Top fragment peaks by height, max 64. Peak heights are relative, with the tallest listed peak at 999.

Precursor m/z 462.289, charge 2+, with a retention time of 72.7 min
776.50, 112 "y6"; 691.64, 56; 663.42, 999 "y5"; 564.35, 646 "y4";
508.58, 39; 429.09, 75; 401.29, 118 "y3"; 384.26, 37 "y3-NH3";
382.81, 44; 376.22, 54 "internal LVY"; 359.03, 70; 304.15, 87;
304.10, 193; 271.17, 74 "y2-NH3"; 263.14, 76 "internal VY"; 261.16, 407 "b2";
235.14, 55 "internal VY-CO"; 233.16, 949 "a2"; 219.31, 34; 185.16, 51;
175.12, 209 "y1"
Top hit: FLVYIIR, 0.98
Chemical formula: C47H74N10O9 | Monoisotopic mass: 922.5640 Da | Share of listed intensity explained: 85% | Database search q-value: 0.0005 | Precursor neutral mass: 922.563 Da | Order not shown by the fragments: none

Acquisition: The sample was obtained from Bos taurus. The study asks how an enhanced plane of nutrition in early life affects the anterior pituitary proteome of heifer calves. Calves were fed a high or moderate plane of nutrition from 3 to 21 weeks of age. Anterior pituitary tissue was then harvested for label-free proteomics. Conditions of this sample: material: anterior pituitary; treatment: high plane of nutrition; time: 21 weeks of age. Enzyme used for proteolysis: trypsin. The measurements used Q Exactive HF as the mass spectrometer and HCD for fragmentation.